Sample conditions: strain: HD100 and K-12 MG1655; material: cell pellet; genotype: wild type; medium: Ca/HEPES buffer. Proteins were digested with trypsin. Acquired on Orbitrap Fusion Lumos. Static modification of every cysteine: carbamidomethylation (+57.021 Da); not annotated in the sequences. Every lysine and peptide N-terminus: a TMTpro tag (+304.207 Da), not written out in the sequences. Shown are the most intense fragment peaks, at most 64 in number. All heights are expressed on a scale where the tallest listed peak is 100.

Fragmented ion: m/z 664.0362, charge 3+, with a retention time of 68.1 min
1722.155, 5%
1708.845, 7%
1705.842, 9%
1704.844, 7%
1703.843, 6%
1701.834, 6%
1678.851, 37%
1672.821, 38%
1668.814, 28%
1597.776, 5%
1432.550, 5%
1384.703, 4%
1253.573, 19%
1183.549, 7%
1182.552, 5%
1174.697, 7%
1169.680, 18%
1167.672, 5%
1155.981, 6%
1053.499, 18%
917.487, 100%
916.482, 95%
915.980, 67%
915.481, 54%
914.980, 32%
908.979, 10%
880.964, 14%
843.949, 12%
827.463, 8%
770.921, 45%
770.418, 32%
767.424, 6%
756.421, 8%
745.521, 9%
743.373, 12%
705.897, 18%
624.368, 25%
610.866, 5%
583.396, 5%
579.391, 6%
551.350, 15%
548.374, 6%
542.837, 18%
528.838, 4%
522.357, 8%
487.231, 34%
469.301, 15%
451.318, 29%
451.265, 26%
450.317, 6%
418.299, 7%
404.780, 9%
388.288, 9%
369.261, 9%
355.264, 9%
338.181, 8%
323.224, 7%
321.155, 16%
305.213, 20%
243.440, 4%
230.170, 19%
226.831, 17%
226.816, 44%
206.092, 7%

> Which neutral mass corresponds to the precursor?
It comes to 1989.087 Da, via (m/z − 1.00728) × 3.

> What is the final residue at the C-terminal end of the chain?
R, arginine.

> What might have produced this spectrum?
  KAEFYYEIYR (prob. 0.99)

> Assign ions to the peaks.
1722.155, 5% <unknown>
1708.845, 7% <unknown>
1705.842, 9% <unknown>
1704.844, 7% <unknown>
1703.843, 6% <unknown>
1701.834, 6% <unknown>
1678.851, 37% <unknown>
1672.821, 38% <unknown>
1668.814, 28% <unknown>
1597.776, 5% <unknown>
1432.550, 5% <unknown>
1384.703, 4% <unknown>
1253.573, 19% <y9>
1183.549, 7% <y8 13C>
1182.552, 5% <y8>
1174.697, 7% <unknown>
1169.680, 18% <unknown>
1167.672, 5% <unknown>
1155.981, 6% <unknown>
1053.499, 18% <y7>
917.487, 100% <unknown>
916.482, 95% <unknown>
915.980, 67% <unknown>
915.481, 54% <unknown>
914.980, 32% <unknown>
908.979, 10% <unknown>
880.964, 14% <unknown>
843.949, 12% <unknown>
827.463, 8% <unknown>
770.921, 45% <b7^2+ 13C>
770.418, 32% <b7^2+>
767.424, 6% <unknown>
756.421, 8% <unknown>
745.521, 9% <unknown>
743.373, 12% <y5>
705.897, 18% <b6^2+>
624.368, 25% <b5^2+>
610.866, 5% <unknown>
583.396, 5% <unknown>
579.391, 6% <unknown>
551.350, 15% <unknown>
548.374, 6% <unknown>
542.837, 18% <b4^2+>
528.838, 4% <unknown>
522.357, 8% <unknown>
487.231, 34% <unknown>
469.301, 15% <b3^2+>
451.318, 29% <unknown>
451.265, 26% <y3>
450.317, 6% <unknown>
418.299, 7% <unknown>
404.780, 9% <b2^2+>
388.288, 9% <unknown>
369.261, 9% <b1^2+>
355.264, 9% <unknown>
338.181, 8% <y2>
323.224, 7% <unknown>
321.155, 16% <y2-17>
305.213, 20% <tag ion>
243.440, 4% <unknown>
230.170, 19% <unknown>
226.831, 17% <unknown>
226.816, 44% <unknown>
206.092, 7% <unknown>

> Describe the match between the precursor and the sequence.
With a calculated m/z of 664.0358, the error comes to +0.5 ppm.